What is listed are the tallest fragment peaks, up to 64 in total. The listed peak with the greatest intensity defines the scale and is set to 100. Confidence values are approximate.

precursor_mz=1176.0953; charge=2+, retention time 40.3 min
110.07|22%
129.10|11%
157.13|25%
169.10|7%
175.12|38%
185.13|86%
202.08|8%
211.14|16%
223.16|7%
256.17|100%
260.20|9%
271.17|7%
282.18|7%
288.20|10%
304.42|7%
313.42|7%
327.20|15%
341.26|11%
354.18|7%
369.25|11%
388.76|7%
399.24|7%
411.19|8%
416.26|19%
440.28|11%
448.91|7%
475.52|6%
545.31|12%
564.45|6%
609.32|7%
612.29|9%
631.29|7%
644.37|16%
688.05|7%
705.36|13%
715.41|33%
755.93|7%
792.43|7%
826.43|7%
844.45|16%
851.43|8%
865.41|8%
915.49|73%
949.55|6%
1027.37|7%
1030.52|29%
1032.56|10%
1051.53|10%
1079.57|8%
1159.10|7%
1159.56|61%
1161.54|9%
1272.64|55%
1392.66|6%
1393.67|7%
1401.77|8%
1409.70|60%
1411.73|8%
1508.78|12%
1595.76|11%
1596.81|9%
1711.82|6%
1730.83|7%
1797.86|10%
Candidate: ALALANSDSVHIEDAEAVEQLR, 99%
Modified residues: none
Chemical formula: C99H163N29O37
Mass error: -0.2 ppm
Intensity explained: 73%
Bonds covered: 18 of 21
Residues whose order the peaks leave open: A1-L2, S7-S9
Ion assignments: Imm-H = 110.07, a2 = 157.13, y1 = 175.12, b2 = 185.13, internal NS = 202.08, b3 = 256.17, y2-17 = 271.17, y2 = 288.20, a4 = 341.26, b4 = 369.25, y3-17 = 399.24, y3 = 416.26, b5 = 440.28, y4 = 545.31, y5 = 644.37, y12^2 = 705.36, y6 = 715.41, y7-18 = 826.43, y7 = 844.45, y8 = 915.49, y9 = 1030.52, b11 = 1079.57, y10 = 1159.56, y11 = 1272.64, y12-17 = 1392.66, y12-17 13C = 1393.67, y12 = 1409.70, y13 = 1508.78, y16 = 1797.86

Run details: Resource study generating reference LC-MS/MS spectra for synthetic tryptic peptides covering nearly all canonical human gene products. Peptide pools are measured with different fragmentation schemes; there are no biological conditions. Recorded for this sample: run type: standard. Fragmentation was done with HCD. Material: synthetic peptides.